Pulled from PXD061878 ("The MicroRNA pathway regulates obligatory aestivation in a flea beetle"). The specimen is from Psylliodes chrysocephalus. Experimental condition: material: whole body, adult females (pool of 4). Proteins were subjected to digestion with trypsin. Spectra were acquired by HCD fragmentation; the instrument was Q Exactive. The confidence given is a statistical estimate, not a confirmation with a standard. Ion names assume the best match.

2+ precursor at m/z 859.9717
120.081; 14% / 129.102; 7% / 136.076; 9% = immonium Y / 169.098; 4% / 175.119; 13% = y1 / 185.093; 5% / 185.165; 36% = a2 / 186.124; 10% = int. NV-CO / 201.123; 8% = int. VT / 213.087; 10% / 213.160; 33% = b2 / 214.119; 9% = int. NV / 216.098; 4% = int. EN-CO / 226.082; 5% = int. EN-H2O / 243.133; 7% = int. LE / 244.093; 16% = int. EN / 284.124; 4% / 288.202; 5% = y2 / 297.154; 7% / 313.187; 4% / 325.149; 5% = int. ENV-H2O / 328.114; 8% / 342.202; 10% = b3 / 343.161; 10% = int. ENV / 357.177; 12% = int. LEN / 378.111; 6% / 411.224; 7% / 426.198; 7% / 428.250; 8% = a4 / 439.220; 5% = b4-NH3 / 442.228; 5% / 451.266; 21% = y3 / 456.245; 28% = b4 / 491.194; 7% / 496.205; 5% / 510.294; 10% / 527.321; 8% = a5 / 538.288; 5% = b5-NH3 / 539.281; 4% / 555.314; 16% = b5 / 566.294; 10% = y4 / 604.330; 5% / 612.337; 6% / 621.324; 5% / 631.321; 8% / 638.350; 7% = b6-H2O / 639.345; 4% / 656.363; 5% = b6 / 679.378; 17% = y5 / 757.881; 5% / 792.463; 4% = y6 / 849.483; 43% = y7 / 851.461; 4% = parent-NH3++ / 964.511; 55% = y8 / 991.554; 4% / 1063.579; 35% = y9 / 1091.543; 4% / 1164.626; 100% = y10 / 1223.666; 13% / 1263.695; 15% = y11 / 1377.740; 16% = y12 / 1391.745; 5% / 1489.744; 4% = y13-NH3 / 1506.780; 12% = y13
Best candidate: VLENVTVDGIIDYIR
P(correct): 0.99
PTMs: none
Monoisotopic mass: 1717.9251 Da
Share of listed intensity explained: 78%
Bond coverage: 13 of 14
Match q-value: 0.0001
Protein match: NAD-dependent protein deacetylase (PSYICH_LOCUS12715, A0A9P0GJQ4)
Taxon: Psylliodes chrysocephalus
Order not shown by the fragments: V1-L2